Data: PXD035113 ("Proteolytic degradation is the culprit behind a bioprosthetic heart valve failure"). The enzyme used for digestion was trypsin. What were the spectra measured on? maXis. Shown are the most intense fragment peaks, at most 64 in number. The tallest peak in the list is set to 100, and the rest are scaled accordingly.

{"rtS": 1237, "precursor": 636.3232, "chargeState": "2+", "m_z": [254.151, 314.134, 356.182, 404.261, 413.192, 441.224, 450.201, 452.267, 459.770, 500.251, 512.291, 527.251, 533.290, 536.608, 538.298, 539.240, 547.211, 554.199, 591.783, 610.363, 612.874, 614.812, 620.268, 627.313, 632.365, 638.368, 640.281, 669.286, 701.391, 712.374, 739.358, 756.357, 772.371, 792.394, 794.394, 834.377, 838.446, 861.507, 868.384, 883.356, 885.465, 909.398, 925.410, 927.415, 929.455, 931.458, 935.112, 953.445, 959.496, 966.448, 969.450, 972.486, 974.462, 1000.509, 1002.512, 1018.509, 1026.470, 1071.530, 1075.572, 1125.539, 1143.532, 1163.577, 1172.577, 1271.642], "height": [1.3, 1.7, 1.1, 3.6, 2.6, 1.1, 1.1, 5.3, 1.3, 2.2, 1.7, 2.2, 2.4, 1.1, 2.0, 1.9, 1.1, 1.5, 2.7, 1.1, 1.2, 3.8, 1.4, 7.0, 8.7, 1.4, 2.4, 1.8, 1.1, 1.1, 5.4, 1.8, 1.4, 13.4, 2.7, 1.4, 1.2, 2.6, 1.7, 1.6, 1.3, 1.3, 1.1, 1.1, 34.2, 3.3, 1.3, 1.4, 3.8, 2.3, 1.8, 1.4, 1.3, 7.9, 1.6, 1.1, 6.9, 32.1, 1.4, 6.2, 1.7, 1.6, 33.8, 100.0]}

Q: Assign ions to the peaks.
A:
533.290: y5+
632.365: y6+ +V
792.394: y7+ +C(cam)
929.455: y8+ +H
1071.530: y10+ +AA
1172.577: y11+ +T
739.358: b7+
969.450: b9+ +ET
1026.470: b10+ +G
1125.539: b11+ +V
254.151: b3-H2O+
1271.642: precursor+

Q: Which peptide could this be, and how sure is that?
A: VTAAHC(cam)VETGVK
Posterior probability: 99%

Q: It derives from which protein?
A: Coagulation factor IX (F9, P00740), residues 263 to 274.

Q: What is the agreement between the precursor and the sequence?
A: Taking 636.3243 as the calculated m/z, the error equals -1.7 ppm.